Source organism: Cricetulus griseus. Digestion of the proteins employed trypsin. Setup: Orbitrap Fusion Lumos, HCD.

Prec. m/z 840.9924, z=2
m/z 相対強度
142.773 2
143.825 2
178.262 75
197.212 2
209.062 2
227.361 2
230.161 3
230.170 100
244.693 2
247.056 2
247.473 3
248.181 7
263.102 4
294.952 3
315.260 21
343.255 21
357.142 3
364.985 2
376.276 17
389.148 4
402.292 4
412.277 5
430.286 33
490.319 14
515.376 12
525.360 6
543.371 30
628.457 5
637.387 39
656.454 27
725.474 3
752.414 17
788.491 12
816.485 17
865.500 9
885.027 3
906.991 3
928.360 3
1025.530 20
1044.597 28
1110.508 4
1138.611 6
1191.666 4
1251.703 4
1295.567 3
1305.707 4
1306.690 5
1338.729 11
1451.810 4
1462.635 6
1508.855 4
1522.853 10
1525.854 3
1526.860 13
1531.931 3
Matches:
- [TMT6plex]-LSLLC[Carbamidomethyl]IDFNK[TMT6plex]: 0.99
Mods: a TMT 6/10/11-plex tag on the N-terminus, carbamidomethylation on C5 and a TMT 6/10/11-plex tag on K10; Monoisotopic mass: 1679.9686 Da; Mass error: +1.0 ppm; Intensity explained: 73%; Bonds covered: 9 of 9; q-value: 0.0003; Neutral mass: 1679.970 Da; Order not fixed by the main ion series: none
Peak labels: tag ion at 230.170; int(DF) at 263.102; a1 at 315.260; b1 at 343.255; y1 at 376.276; int(C[Carbamidomethyl]ID) at 389.148; a2 at 402.292; b2-H2O at 412.277; b2 at 430.286; y2 at 490.319; a3 at 515.376; b3-H2O at 525.360; b3 at 543.371; a4 at 628.457; y3 at 637.387; b4 at 656.454; y4 at 752.414; a5 at 788.491; b5 at 816.485; y5 at 865.500; y6 at 1025.530; b7 at 1044.597; y7 at 1138.611; b8 at 1191.666; y8 at 1251.703; b9 at 1305.707; y9 at 1338.729